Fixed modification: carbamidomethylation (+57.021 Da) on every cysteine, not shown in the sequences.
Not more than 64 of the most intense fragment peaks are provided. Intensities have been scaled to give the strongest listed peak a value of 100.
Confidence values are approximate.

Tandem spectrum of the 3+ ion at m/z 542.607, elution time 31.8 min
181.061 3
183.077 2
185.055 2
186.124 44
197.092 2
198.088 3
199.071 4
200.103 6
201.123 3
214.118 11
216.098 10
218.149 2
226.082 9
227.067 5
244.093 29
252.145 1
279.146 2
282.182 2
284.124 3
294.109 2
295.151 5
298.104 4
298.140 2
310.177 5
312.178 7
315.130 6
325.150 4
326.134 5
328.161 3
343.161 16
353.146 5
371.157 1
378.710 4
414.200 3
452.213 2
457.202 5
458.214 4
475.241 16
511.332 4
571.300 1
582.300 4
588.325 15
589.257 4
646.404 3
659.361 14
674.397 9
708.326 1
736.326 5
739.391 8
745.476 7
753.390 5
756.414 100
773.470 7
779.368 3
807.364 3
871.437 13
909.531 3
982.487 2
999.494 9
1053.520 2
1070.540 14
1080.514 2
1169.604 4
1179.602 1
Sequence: NVNEVAQDPALYHR
Confidence in the match: near certain, 99%
Monoisotopic mass: 1624.7958 Da | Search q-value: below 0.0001 | Organism: Leishmania mexicana | Stretches of unproven order: N1-V2, H13-R14
Assigned peaks: 186.124 a2, 197.092 b2-NH3, 200.103 int(AQ), 214.118 b2, 216.098 int(NE-CO), 226.082 int(NE-H2O), 244.093 int(NE), 282.182 int(PAL), 284.124 int(DPA), 295.151 y2-NH3, 312.178 y2, 315.130 int(AQD), 325.150 int(VNE-H2O), 328.161 b3, 343.161 int(VNE), 378.710 y6^2+, 414.200 int(NEVA), 457.202 b4, 458.214 y3-NH3, 475.241 y3, 571.300 y4-NH3, 582.300 int(PALYH), 588.325 y4, 659.361 y5, 739.391 y6-NH3, 756.414 y6, 871.437 y7, 999.494 y8, 1070.540 y9, 1169.604 y10

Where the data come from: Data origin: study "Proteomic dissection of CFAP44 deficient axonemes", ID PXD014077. In terms of species, the sample is from Leishmania mexicana MHOM/GT/2001/U1103. Sample details: strain: MHOM/GT/2001/U1103 Cas9 T7; material: flagellar skeletons (axonemes) of promastigotes; genotype: parental (Cas9 T7); extract: detergent- and salt-insoluble flagellar skeleton fraction. The proteins had been digested by trypsin. Mass spectrometer Q Exactive, fragmentation HCD.